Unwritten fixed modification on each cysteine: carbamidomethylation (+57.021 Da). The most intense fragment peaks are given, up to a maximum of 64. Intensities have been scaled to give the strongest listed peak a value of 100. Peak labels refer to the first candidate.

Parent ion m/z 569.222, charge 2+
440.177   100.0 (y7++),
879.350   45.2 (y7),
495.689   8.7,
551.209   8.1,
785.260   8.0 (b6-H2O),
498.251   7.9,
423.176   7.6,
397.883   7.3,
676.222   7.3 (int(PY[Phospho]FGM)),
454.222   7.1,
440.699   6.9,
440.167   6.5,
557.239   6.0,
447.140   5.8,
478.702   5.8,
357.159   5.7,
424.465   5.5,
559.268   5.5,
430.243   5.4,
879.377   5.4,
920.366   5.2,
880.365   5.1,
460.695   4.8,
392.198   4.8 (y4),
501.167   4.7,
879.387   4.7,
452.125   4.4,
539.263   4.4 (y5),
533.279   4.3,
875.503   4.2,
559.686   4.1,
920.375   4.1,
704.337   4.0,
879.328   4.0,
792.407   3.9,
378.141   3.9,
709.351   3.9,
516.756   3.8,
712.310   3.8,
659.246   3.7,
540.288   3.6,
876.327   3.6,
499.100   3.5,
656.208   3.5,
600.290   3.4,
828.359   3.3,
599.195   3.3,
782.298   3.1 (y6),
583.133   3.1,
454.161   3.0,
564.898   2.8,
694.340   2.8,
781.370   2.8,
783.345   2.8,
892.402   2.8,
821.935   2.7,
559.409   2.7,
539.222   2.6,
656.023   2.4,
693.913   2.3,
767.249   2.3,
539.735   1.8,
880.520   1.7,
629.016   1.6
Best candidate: EEPY[Phospho]FGMGK
P(correct): 95%
PTMs: phosphorylation on Y4; Calculated monoisotopic mass: 1136.4250 Da; Bonds covered: 4 of 8

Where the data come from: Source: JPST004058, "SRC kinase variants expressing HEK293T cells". The sample was obtained from Homo sapiens. Conditions of this sample: strain: HEK293T; material: cell lysate; extract: TiO2 phosphopeptide enrichment. For digestion, trypsin was used.